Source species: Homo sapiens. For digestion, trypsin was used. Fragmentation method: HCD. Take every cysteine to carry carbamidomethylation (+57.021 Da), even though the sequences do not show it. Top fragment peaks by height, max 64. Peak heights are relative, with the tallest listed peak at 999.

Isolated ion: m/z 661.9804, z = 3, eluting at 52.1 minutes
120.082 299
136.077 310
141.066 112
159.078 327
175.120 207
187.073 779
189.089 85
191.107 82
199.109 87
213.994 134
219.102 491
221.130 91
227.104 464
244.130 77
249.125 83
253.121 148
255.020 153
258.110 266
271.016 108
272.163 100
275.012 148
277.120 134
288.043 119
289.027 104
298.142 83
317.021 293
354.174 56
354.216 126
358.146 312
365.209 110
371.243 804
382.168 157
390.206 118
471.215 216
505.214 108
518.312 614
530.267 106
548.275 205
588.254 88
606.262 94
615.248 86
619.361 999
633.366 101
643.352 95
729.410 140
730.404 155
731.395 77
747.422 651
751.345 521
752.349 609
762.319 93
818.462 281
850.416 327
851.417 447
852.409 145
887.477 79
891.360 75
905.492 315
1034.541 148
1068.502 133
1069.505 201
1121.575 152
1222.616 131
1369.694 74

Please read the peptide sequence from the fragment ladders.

Neutral precursor mass: 1982.919 Da, from m/z 661.9804 at charge 3+.

Beginning at water plus a proton (19.018), read the y ions from the C-terminus:
y1 175.120: +156.102 = R
y3 371.243: +196.123 = perhaps P + V (order unknown)
y4 518.312: +147.069 = F
y5 619.361: +101.049 = T
y6 747.422: +128.061 = Q
y7 818.462: +71.040 = A
y8 905.492: +87.030 = S
y9 1034.541: +129.049 = E
y10 1121.575: +87.034 = S
y11 1222.616: +101.041 = T
y12 1369.694: +147.078 = F
What is left from the last y ion to MH+: 614.23 = a gap, not read here

In the b series, reading runs from the N-terminus and begins at a proton (1.007):
b ion 187.073: +186.066 = perhaps W, or A + D, or E + G (order unknown)
b ion 258.110: +71.037 = A
b ion 615.248: +357.138 = a gap, not read here
b ion 762.319: +147.071 = F

So far the sequence reads [186.066]A[357.138]FTSESAQTF[196.123]R, with masses in place of the unread parts.

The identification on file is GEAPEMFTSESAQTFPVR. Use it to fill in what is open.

GE accounts for the 186.066 gap (calc. 186.064).
PEM accounts for the 357.138 gap (calc. 357.136).
PV accounts for the 196.123 gap (calc. 196.121).
The whole peptide comes to 1982.904 Da, against 1982.919 measured.

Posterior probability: 99%
Explained peaks:
| m/z | ion |
|---|---|
| 619.361 | y5 |
| 371.243 | y3 |
| 187.073 | b2 |
| 747.422 | y6 |
| 518.312 | y4 |
| 227.104 | PE internal |
| 159.078 | a2 |
| 905.492 | y8 |
| 358.146 | PEM internal |
| 120.082 | imm F |
| 818.462 | y7 |
| 258.110 | b3 |
| 175.120 | y1 |
| 1121.575 | y10 |
| 1034.541 | y9 |
| 729.410 | y6-H2O |
| 1222.616 | y11 |
| 354.216 | y3-NH3 |
| 365.209 | y6-H2O^2+ |
| 505.214 | PEMF internal |
| 606.262 | PEMFT internal |
| 762.319 | b7 |
| 221.130 | FT-CO internal |
| 199.109 | PE-CO internal |
| 615.248 | b6 |
| 189.089 | TS internal |
| 298.142 | EAP internal |
| 249.125 | FT internal |
| 887.477 | y8-H2O |
| 1369.694 | y12 |